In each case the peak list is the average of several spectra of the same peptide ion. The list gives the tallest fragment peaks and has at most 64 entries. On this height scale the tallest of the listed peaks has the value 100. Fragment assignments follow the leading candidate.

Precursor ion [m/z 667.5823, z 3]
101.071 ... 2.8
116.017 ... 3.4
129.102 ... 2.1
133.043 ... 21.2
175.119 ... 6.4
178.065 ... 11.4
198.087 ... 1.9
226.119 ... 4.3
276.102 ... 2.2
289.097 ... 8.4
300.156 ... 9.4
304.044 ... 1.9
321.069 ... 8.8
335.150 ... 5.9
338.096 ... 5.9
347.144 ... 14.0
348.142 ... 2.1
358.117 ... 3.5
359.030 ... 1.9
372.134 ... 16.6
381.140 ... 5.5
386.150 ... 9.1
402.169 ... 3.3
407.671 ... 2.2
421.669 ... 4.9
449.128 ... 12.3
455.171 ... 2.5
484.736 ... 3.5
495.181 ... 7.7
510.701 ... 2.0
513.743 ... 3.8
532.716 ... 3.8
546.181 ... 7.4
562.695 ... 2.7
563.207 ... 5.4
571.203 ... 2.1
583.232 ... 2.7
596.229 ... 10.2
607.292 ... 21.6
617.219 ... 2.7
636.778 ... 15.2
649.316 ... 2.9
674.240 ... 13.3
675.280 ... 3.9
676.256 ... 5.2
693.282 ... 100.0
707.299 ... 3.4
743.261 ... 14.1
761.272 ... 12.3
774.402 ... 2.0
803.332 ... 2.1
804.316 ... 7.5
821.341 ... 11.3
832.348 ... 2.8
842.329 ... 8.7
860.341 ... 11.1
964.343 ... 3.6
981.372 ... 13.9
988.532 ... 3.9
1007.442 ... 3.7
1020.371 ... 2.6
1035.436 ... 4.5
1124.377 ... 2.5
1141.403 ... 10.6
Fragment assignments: 101.071 = imm Q; 133.043 = imm C(cam); 175.119 = y1; 226.119 = b2; 289.097 = internal QC(cam); 321.069 = internal C(cam)C(cam); 335.150 = y2; 347.144 = y5^2; 386.150 = b3; 402.169 = y6-H2O^2; 449.128 = internal QC(cam)C(cam); 495.181 = y3; 546.181 = b4; 562.695 = y8-NH3^2; 571.203 = y8^2; 596.229 = y4; 674.240 = b5; 676.256 = y5-NH3; 693.282 = y5; 743.261 = b6-H2O; 761.272 = b6; 803.332 = y6-H2O; 804.316 = y6-NH3; 821.341 = y6; 832.348 = a7; 842.329 = b7-H2O; 860.341 = b7; 964.343 = y7-NH3; 981.372 = y7; 1020.371 = b8; 1124.377 = y8-NH3; 1141.403 = y8
Best match: PQC(cam)C(cam)QSVC(cam)C(cam)QPTC(cam)C(cam)R (almost certain, 99%)
Elemental formula: C73H121N27O27S6 | Calculated mass: 1999.7249 Da | Cleavages seen: 13 of 14 | Stretches of unproven order: P1-Q2

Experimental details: The sample originates from Homo sapiens. How were the ions fragmented? By HCD.